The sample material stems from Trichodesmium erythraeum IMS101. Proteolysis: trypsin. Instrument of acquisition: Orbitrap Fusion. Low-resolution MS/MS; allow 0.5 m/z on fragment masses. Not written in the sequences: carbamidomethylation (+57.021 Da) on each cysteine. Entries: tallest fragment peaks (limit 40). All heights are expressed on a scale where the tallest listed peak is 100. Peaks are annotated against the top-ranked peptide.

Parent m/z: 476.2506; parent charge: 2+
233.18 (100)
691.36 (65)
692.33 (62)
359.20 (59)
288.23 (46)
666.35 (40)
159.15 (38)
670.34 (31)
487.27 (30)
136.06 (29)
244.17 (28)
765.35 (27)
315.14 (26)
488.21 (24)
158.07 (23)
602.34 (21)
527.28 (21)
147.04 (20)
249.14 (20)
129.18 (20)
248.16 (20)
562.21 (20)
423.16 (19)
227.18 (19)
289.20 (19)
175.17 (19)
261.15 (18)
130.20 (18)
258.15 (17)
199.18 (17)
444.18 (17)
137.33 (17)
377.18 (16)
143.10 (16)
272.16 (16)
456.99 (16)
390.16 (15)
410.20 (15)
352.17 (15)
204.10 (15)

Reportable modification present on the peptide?
No reportable modification.

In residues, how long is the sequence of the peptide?
The peptide has 7 residues.

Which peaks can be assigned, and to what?
y1 (147.04), y2 (248.16), y3 (377.18), y5 (691.36), b2 (261.15), y1-H2O (129.18), a2 (233.18), imm W (159.15)

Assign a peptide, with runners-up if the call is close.
FIWQETK
Confidence: probable, 95%
Alternatives: none close

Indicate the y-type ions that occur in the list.
y1, y2, y3 and y5.

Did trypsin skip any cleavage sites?
No missed sites.

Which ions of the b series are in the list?
b2.